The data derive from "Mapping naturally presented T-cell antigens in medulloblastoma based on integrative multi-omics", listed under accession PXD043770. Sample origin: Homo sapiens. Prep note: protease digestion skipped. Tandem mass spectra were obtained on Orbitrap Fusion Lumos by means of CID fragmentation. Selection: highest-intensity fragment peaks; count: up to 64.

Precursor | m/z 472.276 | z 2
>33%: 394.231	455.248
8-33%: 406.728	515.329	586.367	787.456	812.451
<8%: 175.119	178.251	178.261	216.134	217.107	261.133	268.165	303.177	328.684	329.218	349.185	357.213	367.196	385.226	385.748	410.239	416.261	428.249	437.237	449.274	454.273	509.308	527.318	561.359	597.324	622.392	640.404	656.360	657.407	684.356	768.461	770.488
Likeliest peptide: GVPETISKL
Probability: 99%
PTMs: none
Chemical formula: C42H74N10O14
Share of listed intensity explained: 51%
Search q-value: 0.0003
Measured neutral mass: 942.537 Da
Residues whose order the peaks leave open: G1-V2, P3-E4, T5-I6
Peak labels:
216.134: internal-SK
329.218: y(3)-18
385.226: y(7)-18^2
394.231: y(7)^2
406.728: b(8)^2
561.359: y(5)
597.324: b(6)
656.360: a(7)
684.356: b(7)
787.456: y(7)
812.451: b(8)